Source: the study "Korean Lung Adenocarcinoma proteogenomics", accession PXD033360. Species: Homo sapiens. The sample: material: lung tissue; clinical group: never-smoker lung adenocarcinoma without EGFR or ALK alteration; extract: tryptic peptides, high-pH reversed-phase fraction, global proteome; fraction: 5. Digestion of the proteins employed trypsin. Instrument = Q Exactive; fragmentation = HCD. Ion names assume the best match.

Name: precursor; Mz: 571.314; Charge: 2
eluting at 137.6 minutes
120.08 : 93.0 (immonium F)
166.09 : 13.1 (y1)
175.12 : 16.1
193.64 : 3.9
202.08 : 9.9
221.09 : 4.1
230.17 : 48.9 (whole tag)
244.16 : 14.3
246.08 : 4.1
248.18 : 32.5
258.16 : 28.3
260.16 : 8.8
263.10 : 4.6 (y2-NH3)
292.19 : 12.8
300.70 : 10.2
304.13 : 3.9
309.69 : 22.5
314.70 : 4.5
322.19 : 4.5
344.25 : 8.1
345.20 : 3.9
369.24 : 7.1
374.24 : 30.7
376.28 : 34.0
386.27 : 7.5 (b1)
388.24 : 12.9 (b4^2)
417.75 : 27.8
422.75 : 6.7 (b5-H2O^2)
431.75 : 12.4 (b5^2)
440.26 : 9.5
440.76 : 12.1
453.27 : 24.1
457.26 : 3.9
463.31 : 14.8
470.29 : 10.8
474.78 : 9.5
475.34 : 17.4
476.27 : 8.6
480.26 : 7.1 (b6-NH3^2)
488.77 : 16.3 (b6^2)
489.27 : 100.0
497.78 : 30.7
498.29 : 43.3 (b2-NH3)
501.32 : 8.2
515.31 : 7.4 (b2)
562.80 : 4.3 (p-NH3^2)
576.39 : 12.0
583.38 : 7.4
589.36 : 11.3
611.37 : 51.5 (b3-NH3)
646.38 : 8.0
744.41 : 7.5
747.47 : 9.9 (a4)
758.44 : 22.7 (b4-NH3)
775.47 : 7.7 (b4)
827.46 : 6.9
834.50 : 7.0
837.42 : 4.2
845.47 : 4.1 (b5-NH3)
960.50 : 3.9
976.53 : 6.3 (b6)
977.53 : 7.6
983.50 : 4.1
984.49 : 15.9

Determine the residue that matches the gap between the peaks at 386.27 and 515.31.
The spacing of 129.04 matches glutamate (E), whose residue mass is 129.04.

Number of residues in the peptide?
7 amino acid residues.

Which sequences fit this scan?
(+229.16)-REIFSNF
Conf.: highly likely, 90%

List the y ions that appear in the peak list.
y1.

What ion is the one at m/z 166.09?
The signal at m/z 166.09 corresponds to y1, namely the last residue (F), charge 1+.

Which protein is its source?
Na(+)/H(+) exchange regulatory cofactor NHE-RF2 (NHERF2, Q15599), residues 331 to 337.

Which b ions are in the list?
b1, b2, b4, b5 and b6.